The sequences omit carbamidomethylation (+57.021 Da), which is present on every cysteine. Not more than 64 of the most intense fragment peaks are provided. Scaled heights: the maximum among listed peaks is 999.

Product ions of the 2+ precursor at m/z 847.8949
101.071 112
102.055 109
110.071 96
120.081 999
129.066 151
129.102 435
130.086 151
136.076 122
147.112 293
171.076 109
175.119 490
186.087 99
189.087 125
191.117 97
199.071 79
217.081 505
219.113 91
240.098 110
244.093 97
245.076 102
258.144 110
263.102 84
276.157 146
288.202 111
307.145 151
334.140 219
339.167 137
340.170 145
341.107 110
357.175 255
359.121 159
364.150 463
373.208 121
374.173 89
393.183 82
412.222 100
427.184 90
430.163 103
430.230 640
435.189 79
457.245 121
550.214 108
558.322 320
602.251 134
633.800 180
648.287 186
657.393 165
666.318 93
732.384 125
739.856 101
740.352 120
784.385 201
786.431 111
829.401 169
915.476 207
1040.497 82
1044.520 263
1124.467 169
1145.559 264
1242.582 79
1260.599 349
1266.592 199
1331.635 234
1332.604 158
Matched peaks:
120.081 Imm-F
430.230 y4
217.081 b2
364.150 b3
129.102 y1-H2O
1260.599 y11
558.322 y5
147.112 y1
1145.559 y10
1044.520 y9
1331.635 y12
334.140 internal DFA
915.476 y8
657.393 y6
130.086 y1-NH3
276.157 y2
189.087 a2
373.208 y3
740.352 y13 2+ isotope
786.431 y7
258.144 y2-H2O
102.055 Imm-E
550.214 b5
739.856 y13 2+
412.222 y4-H2O
191.117 internal FA-CO
666.318 y12 2+
219.113 internal FA
263.102 internal DF
199.071 b2-H2O
1242.582 y11-H2O
435.189 b4
Best match: TDFADTEEEVKGPEK
Estimated probability: 0.99
PTMs: none
Formula: C72H111N17O30
Intensity explained: 61%
Bonds covered: 13 of 14
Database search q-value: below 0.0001
From protein: Isoform 5 of Synaptotagmin-like protein 2 (SYTL2, Q9HCH5-7)
Observed mass: 1693.775 Da
Stretches of unproven order: T1-D2

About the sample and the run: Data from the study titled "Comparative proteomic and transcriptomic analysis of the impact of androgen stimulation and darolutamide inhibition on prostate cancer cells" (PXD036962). Organism(s): Homo sapiens. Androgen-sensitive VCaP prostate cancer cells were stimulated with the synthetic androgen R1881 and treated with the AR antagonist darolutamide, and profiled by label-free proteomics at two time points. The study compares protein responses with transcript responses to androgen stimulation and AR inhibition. Conditions of this sample: strain: VCaP; material: prostate cancer cell line. Digest: trypsin. Measured on Q Exactive Plus (HCD).